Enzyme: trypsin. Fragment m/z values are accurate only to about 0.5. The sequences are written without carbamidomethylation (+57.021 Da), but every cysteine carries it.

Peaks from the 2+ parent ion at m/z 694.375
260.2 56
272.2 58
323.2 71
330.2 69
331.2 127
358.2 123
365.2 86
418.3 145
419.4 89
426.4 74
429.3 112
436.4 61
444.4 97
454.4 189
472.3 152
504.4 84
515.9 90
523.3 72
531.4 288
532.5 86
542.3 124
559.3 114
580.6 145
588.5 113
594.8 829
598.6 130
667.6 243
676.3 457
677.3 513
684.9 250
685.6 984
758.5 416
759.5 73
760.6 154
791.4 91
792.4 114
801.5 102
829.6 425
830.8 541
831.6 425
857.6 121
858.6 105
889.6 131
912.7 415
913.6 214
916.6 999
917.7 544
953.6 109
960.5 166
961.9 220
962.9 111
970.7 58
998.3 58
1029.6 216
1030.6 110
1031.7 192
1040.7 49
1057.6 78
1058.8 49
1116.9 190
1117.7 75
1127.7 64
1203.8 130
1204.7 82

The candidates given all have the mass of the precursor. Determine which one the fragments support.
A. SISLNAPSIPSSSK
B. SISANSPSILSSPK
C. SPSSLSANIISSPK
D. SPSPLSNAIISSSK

SPSSLSANIISSPK, listed as C. b and y ions that find a matching peak: 1 for A, 8 for B, 15 for C and 3 for D.

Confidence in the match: almost certain
Assigned peaks: [(916.6, "y9"), (685.6, "precursor-18^2"), (917.7, "y9 iso1"), (829.6, "y8"), (758.5, "y7"), (531.4, "y5"), (1029.6, "y10"), (472.3, "b5"), (418.3, "y4"), (1203.8, "y12"), (331.2, "y3 or a4"), (857.6, "b9"), (559.3, "b6"), (1030.6, "y10 iso1"), (953.6, "b10-17"), (444.4, "a5"), (532.5, "y5 iso1"), (1204.7, "y12 iso1"), (1057.6, "b11"), (759.5, "y7 iso1"), (1127.7, "b12-17"), (272.2, "b3"), (970.7, "b10"), (1040.7, "b11-17")]